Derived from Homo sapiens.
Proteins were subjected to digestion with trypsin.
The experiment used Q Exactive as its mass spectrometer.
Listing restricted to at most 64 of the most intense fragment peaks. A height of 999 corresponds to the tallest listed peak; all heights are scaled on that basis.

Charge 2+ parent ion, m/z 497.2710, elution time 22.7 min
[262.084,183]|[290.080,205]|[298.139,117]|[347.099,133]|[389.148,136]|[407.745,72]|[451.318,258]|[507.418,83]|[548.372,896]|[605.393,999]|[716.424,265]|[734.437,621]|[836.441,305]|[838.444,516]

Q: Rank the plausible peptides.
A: (+42.01)-M(+15.99)AGAGPK(+304.21), 0.95

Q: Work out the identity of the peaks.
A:
* 451.318 = y(1)+ +K(+304.21)
* 548.372 = y(2)+ +P
* 605.393 = y(3)+ +G
* 389.148 = b(4)+
* 716.424 = y(5)-NH3+

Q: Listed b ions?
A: b4.